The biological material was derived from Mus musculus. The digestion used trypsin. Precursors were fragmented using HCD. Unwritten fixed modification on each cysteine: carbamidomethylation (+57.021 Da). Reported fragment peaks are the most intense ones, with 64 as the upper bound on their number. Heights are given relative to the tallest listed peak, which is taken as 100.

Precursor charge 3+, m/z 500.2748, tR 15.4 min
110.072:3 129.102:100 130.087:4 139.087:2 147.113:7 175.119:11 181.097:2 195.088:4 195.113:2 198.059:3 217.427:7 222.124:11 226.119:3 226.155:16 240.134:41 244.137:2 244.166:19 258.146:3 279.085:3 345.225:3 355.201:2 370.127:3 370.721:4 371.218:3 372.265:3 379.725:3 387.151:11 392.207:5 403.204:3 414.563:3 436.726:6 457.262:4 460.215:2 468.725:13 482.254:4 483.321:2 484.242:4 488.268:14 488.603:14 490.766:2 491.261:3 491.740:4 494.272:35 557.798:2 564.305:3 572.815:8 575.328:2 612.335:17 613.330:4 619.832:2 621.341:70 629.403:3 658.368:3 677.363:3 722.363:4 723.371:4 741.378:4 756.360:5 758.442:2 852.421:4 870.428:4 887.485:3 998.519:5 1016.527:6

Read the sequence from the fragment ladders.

The precursor ion at m/z 500.2748 carries charge 3+, so its neutral mass is 1497.803 Da.

Series: y; read from: C-terminus; start: water plus a proton (19.018):
y1 147.113: +128.095 = K
y2 244.166: +97.053 = P
y3 372.265: +128.099 = K
y5 629.403: +257.138 = a gap consistent with E + K, or R + T
y6 758.442: +129.039 = E
y7 887.485: +129.043 = E
y8 1016.527: +129.042 = E
From the last y ion to the whole peptide (MH+): 482.28 = residues not identified by this step

b series read N-terminus first; origin at a proton (1.007):
b2 258.146: +257.139 = a gap consistent with E + K, or R + T
b3 355.201: +97.055 = P
b5 612.335: +257.134 = a gap consistent with A + W, or E + K, or R + T
b6 741.378: +129.043 = E
b7 870.428: +129.050 = E
b8 998.519: +128.091 = K

Joining the ladders at b 355.201 and y 1016.527: 128.09 = K
Joining the ladders at b 998.519 and y 372.265: 129.03 = E

So far the sequence reads {257.139}PKEEEKEKPK, with masses in place of the unread parts.

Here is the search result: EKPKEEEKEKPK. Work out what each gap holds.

257.139 Da is EK, whose residues add up to 257.138.
The peptide's calculated mass is 1497.804 Da.

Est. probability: 99%
Matched peaks: 129.102: y1-H2O; 621.341: y10^2; 240.134: b2-H2O; 494.272: precursor-H2O^3; 244.166: y2; 612.335: b5; 226.155: y2-H2O; 572.815: y9^2; 147.113: y1; 1016.527: y8; 998.519: b8; 723.371: b6-H2O; 130.087: y1-NH3; 457.262: y11^3; 741.378: b6; 370.721: y6-H2O^2; 852.421: b7-H2O; 870.428: b7; 484.242: PKEE internal; 258.146: b2; 414.563: y10^3; 379.725: y6^2; 629.403: y5; 564.305: y9-NH3^2; 887.485: y7; 372.265: y3; 355.201: b3; 758.442: y6